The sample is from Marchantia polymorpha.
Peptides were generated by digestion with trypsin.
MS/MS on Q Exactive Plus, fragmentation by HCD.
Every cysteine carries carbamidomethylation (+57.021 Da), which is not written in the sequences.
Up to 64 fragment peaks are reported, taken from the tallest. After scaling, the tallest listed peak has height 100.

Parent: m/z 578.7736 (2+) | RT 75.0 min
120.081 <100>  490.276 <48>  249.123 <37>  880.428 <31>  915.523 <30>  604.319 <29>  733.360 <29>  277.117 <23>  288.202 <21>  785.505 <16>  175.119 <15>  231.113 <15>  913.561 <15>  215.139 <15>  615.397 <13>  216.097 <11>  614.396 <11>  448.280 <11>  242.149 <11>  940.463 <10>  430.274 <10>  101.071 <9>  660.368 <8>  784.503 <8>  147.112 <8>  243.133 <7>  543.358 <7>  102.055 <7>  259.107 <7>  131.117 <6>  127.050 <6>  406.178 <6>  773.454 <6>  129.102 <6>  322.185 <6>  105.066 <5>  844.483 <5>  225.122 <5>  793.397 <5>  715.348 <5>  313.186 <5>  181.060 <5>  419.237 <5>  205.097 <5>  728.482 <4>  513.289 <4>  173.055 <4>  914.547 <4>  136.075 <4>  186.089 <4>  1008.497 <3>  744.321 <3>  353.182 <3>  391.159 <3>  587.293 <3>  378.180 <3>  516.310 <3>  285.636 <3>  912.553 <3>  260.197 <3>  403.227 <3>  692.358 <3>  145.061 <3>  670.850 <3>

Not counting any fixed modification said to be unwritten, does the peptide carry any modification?
No.

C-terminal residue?
Arginine, written R.

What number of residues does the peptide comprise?
It has 9 residues.

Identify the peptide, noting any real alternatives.
EFFENPAFR
Certainty: confident, 99%
Other possibilities: -

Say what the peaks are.
102.055 a1
120.081 imm(F)
175.119 y1
249.123 a2
259.107 b2-H2O
277.117 b2
322.185 y2
391.159 internal FEN
406.178 b3-H2O
490.276 y4
587.293 y5-NH3
604.319 y5
715.348 y6-H2O
733.360 y6
880.428 y7

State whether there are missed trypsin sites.
It has none.

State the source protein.
Elongator complex protein 3 (AXG93_3309s1260, A0A176W4J5), residues 330 to 338.

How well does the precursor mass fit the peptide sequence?
Using the theoretical m/z of 578.7747, one obtains an error of -2.0 ppm.